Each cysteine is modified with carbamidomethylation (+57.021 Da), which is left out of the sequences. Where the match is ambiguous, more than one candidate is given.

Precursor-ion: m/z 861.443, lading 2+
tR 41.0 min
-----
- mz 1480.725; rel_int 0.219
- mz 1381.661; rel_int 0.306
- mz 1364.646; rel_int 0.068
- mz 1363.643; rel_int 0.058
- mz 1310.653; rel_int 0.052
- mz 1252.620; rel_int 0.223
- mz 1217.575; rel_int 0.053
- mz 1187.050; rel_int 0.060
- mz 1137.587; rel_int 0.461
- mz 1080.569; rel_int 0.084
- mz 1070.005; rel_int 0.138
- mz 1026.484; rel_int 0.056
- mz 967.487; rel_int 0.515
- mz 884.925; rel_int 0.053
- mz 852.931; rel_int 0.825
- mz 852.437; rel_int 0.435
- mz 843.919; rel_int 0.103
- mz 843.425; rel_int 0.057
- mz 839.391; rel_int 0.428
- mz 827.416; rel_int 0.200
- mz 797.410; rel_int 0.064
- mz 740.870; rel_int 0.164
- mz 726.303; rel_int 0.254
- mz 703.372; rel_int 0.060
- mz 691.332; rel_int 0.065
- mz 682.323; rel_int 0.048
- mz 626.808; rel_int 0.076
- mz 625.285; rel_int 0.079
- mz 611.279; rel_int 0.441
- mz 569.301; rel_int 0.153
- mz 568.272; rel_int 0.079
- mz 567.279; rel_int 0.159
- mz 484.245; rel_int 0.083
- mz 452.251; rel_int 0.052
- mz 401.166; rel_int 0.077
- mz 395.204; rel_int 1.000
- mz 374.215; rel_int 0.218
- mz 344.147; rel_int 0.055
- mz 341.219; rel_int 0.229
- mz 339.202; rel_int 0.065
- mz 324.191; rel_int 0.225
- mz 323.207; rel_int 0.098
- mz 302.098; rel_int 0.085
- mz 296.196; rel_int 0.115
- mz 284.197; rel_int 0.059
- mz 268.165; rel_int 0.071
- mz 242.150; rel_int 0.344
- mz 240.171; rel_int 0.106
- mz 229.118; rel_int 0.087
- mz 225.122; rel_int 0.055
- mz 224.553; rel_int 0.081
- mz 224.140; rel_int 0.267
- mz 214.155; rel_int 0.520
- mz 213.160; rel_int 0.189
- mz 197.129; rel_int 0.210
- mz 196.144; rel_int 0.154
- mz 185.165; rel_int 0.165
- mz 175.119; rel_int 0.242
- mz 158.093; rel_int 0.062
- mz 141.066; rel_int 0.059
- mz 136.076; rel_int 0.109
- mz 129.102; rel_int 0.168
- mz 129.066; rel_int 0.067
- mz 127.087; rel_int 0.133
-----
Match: QLVEDGIKLDTDGYR [high]
Elemental formula: C74H120N20O27 | Calculated mass: 1720.8632 Da | Intensity explained: 79% | Cleavages seen: 12 of 14 | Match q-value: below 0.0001 | Measured neutral mass: 1720.871 Da
Peaks accounted for:
-----
- mz 1480.725; rel_int 0.219; assignment y13
- mz 1381.661; rel_int 0.306; assignment y12
- mz 1364.646; rel_int 0.068; assignment y12-NH3
- mz 1363.643; rel_int 0.058; assignment y12-H2O
- mz 1310.653; rel_int 0.052; assignment b12-NH3
- mz 1252.620; rel_int 0.223; assignment y11
- mz 1217.575; rel_int 0.053; assignment ?
- mz 1187.050; rel_int 0.060; assignment ?
- mz 1137.587; rel_int 0.461; assignment y10
- mz 1080.569; rel_int 0.084; assignment y9
- mz 1070.005; rel_int 0.138; assignment ?
- mz 1026.484; rel_int 0.056; assignment ?
- mz 967.487; rel_int 0.515; assignment y8
- mz 884.925; rel_int 0.053; assignment ?
- mz 852.931; rel_int 0.825; assignment precursor-NH3++
- mz 852.437; rel_int 0.435; assignment precursor-H2O++
- mz 843.919; rel_int 0.103; assignment ?
- mz 843.425; rel_int 0.057; assignment ?
- mz 839.391; rel_int 0.428; assignment y7
- mz 827.416; rel_int 0.200; assignment ?
- mz 797.410; rel_int 0.064; assignment y14++
- mz 740.870; rel_int 0.164; assignment y13++
- mz 726.303; rel_int 0.254; assignment y6
- mz 703.372; rel_int 0.060; assignment ?
- mz 691.332; rel_int 0.065; assignment y12++
- mz 682.323; rel_int 0.048; assignment y12-H2O++
- mz 626.808; rel_int 0.076; assignment y11++
- mz 625.285; rel_int 0.079; assignment b6-NH3
- mz 611.279; rel_int 0.441; assignment y5
- mz 569.301; rel_int 0.153; assignment y10++
- mz 568.272; rel_int 0.079; assignment ?
- mz 567.279; rel_int 0.159; assignment b5-H2O
- mz 484.245; rel_int 0.083; assignment y8++
- mz 452.251; rel_int 0.052; assignment b4-H2O
- mz 401.166; rel_int 0.077; assignment int(VEDG)
- mz 395.204; rel_int 1.000; assignment y3
- mz 374.215; rel_int 0.218; assignment ?
- mz 344.147; rel_int 0.055; assignment int(VED)
- mz 341.219; rel_int 0.229; assignment b3
- mz 339.202; rel_int 0.065; assignment ?
- mz 324.191; rel_int 0.225; assignment b3-NH3
- mz 323.207; rel_int 0.098; assignment b3-H2O
- mz 302.098; rel_int 0.085; assignment int(EDG)
- mz 296.196; rel_int 0.115; assignment ?
- mz 284.197; rel_int 0.059; assignment ?
- mz 268.165; rel_int 0.071; assignment ?
- mz 242.150; rel_int 0.344; assignment b2
- mz 240.171; rel_int 0.106; assignment ?
- mz 229.118; rel_int 0.087; assignment int(VE)
- mz 225.122; rel_int 0.055; assignment b2-NH3
- mz 224.553; rel_int 0.081; assignment ?
- mz 224.140; rel_int 0.267; assignment b2-H2O
- mz 214.155; rel_int 0.520; assignment a2
- mz 213.160; rel_int 0.189; assignment int(LV)
- mz 197.129; rel_int 0.210; assignment ?
- mz 196.144; rel_int 0.154; assignment ?
- mz 185.165; rel_int 0.165; assignment int(LV-CO)
- mz 175.119; rel_int 0.242; assignment y1
- mz 158.093; rel_int 0.062; assignment y1-NH3
- mz 141.066; rel_int 0.059; assignment ?
- mz 136.076; rel_int 0.109; assignment immonium Y
- mz 129.102; rel_int 0.168; assignment ?
- mz 129.066; rel_int 0.067; assignment ?
- mz 127.087; rel_int 0.133; assignment ?
-----

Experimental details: Origin (species): Streptomyces peucetius subsp. caesius. The peptides result from digestion with trypsin. Spectra from Q Exactive HF, fragmentation method HCD.